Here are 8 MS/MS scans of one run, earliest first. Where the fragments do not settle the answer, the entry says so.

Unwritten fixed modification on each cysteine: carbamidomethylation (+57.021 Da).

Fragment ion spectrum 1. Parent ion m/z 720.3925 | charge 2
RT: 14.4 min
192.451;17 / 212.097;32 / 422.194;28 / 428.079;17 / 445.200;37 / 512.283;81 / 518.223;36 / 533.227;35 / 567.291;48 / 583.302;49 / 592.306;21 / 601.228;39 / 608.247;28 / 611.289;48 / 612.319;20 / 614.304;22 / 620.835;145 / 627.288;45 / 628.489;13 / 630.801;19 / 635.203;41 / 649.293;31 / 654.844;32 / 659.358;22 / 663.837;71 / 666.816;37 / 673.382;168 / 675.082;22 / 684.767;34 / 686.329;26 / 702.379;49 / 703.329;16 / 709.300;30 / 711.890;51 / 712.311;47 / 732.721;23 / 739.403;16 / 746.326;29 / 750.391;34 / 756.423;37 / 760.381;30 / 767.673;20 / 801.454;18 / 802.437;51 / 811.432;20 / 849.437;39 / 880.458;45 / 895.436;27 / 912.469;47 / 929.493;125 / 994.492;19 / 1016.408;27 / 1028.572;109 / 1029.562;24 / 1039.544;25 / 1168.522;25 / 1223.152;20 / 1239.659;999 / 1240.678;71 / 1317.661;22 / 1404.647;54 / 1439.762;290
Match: ISPNVQQPQTTVK [probable, 85%]; alternatively none of these [unlikely, 15%]
Chemical formula: C62H106N18O21
Precursor mass error: -5.2 ppm
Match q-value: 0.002
Order not shown by the fragments: P3-N4, P8-K13
Assigned peaks: y11 = 1239.66, y6 = 673.38, y8 = 929.49, y9 = 1028.57, y12(2+) = 663.84, parent-17(2+) = 711.89, y8-17 = 912.47, b7-17 = 750.39, y12-18(2+) = 654.84, y7 = 801.45

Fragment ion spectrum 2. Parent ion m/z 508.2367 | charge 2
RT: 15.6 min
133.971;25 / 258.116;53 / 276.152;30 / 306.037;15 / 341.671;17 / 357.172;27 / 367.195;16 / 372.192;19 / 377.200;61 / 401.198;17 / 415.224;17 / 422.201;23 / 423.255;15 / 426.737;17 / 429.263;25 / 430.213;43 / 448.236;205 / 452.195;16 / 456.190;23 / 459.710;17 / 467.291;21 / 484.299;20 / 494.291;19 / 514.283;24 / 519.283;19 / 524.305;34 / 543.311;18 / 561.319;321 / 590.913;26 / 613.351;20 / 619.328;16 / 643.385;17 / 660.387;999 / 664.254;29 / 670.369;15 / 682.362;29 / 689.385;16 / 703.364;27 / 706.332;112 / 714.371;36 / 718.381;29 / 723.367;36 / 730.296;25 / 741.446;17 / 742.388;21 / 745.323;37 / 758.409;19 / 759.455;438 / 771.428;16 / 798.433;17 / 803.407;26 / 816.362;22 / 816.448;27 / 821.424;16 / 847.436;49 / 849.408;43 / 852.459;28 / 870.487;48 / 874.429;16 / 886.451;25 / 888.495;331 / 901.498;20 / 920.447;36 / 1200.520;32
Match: unidentified

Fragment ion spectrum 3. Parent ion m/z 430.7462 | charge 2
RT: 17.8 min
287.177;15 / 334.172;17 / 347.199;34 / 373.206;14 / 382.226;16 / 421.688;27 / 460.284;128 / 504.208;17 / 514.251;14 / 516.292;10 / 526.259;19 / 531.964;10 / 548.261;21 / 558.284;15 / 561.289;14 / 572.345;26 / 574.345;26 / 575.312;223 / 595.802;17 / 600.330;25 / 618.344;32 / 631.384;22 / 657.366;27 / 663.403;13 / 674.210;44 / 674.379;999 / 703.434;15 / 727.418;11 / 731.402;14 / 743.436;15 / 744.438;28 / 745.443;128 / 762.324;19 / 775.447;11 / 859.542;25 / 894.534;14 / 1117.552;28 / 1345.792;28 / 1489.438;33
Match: unidentified

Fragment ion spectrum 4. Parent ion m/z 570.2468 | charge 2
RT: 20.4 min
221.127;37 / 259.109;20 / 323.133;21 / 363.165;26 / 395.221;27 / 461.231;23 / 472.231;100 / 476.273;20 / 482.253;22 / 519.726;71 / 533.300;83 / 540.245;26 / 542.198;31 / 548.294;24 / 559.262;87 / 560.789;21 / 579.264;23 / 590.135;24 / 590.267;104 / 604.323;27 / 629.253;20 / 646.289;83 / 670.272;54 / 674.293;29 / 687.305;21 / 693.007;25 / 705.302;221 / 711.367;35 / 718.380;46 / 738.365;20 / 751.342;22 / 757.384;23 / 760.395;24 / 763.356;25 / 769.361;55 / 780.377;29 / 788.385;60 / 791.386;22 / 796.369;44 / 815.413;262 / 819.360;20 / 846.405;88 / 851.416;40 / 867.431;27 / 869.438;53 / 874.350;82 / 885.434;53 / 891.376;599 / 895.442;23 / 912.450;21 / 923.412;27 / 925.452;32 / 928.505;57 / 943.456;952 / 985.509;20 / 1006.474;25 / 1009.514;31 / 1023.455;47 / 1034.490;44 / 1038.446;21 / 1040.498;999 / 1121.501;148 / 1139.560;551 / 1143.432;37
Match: TFWDEQEGK [probable, 85%]; alternatively none of these [unlikely, 15%]
Chemical formula: C51H70N12O18
Precursor mass error: -12.3 ppm
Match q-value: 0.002
Order not shown by the fragments: Q6-K9
Assigned peaks: y7 = 891.38, y6 = 705.30, y5 = 590.27, y7-17 = 874.35, y8(2+) = 519.73, a2 = 221.13, y4 = 461.23, y8 = 1038.45

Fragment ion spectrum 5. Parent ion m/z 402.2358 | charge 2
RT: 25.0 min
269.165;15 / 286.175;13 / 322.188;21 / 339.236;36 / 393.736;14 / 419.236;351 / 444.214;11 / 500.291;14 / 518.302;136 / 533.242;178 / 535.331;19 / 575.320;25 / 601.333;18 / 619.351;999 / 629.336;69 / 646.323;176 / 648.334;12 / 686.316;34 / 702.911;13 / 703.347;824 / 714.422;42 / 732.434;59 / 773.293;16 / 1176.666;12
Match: ALTVPFR [probable, 95%]
Chemical formula: C38H62N10O9
Precursor mass error: -16.3 ppm
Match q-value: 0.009
Order not shown by the fragments: F6-R7
Assigned peaks: y5 = 619.35, y3 = 419.24, y4 = 518.30, y6 = 732.43, y6-18 = 714.42, y2 = 322.19, y5-18 = 601.33, y4-18 = 500.29, b3 = 286.18

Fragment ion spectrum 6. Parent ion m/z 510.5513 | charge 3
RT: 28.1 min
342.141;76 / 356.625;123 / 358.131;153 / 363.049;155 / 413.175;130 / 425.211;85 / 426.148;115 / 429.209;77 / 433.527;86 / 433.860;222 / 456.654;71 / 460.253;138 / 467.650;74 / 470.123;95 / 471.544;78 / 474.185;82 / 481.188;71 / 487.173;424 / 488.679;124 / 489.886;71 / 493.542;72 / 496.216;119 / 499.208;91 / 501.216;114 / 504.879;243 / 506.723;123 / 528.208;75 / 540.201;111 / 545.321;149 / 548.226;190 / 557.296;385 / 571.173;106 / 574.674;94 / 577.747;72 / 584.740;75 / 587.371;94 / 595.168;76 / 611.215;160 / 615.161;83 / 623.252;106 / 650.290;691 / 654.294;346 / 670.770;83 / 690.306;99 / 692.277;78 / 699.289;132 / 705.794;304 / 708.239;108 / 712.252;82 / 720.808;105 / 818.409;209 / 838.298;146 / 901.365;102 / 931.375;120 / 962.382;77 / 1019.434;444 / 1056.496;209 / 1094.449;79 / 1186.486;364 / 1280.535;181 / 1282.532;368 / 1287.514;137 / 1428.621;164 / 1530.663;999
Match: unassigned

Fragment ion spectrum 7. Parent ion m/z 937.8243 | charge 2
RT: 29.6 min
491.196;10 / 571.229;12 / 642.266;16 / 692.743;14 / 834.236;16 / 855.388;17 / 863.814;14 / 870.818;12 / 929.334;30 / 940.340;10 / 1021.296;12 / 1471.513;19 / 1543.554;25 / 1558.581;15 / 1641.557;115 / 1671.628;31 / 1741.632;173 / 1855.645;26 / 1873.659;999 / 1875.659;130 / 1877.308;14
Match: unidentified

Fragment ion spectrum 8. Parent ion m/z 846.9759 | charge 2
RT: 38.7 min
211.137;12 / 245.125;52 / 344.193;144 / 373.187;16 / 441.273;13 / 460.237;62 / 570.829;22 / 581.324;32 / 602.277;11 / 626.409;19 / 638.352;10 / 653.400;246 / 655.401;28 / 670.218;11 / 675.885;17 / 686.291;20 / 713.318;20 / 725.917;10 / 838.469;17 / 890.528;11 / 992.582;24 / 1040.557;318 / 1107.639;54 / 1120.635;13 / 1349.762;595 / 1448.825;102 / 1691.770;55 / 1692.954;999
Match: unidentified

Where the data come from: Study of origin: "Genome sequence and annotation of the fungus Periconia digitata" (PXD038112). Species sampled: Periconia digitata. Experimental condition: strain: Y3 (CNCM I-4278); material: mycelium. Protease for the digest: trypsin. Mass spectrometer: timsTOF Pro.